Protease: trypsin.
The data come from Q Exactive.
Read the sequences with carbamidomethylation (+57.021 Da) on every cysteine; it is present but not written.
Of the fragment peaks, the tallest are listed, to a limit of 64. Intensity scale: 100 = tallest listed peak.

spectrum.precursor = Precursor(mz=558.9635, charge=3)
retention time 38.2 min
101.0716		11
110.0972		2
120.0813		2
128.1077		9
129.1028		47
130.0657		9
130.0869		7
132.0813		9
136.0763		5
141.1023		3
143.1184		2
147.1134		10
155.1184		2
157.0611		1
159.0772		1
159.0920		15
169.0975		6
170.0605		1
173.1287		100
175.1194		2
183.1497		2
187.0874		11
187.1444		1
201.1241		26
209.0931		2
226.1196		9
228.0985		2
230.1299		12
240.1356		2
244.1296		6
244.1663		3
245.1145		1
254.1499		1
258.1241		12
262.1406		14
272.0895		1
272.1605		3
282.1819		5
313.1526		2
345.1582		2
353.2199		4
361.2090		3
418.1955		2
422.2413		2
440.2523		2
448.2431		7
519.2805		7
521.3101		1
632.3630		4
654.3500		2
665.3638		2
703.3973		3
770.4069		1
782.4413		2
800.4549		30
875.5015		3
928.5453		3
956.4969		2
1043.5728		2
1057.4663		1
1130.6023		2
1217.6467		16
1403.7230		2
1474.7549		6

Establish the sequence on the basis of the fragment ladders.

The precursor at m/z 558.9635, charge 3+, has a neutral mass of 1673.869 Da.

In the y series, reading runs from the C-terminus and begins at water plus a proton (19.018):
y1 147.1134: +128.0956 = K
y2 262.1406: +115.0272 = D
y3 361.2090: +99.0684 = V
y4 448.2431: +87.0341 = S
y5 519.2805: +71.0374 = A
y6 632.3630: +113.0825 = L/I
y7 703.3973: +71.0343 = A
y8 800.4549: +97.0576 = P
y9 928.5453: +128.0904 = K
y10 1043.5728: +115.0275 = D
y11 1130.6023: +87.0295 = S
y12 1217.6467: +87.0444 = S
y13 1403.7230: +186.0763 = W
y14 1474.7549: +71.0319 = A
Difference between MH+ and the last y ion: 200.12 = a mass that would fit L/I + S, or T + V

b series from the N-terminal end, starting value H+ (1.007):
b2 201.1241: +200.1168 = a mass that would fit L/I + S, or T + V
b3 272.1605: +71.0364 = A

So far the sequence reads [gap 200.1168]AWSSDKPALASVDK, with masses in place of the unread parts. Leu and Ile weigh the same, so both are written L.

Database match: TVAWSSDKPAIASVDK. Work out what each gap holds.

The gap of 200.1168 is TV, calculated 200.116.
The whole peptide comes to 1673.862 Da, against 1673.869 measured.

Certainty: very high
Annotation:
173.1287  a2
129.1028  y1-18
800.4549  y8
201.1241  b2
1217.6467  y12
159.0920  Imm-W
262.1406  y2
230.1299  internal-AW-28
258.1241  internal-AW
147.1134  y1
448.2431  y4
130.0869  y1-17
519.2805  y5
169.0975  internal-PA
244.1296  y2-18
1474.7549  y14
282.1819  internal-PAI
353.2199  internal-PAIA
632.3630  y6
703.3973  y7
928.5453  y9
141.1023  internal-PA-28
272.1605  b3
361.2090  y3
244.1663  a3
440.2523  internal-PAIAS
782.4413  y8-18
1403.7230  y13
345.1582  internal-AWS
418.1955  internal-SSDK
1043.5728  y10
1130.6023  y11
159.0772  internal-AS
254.1499  b3-18
245.1145  y2-17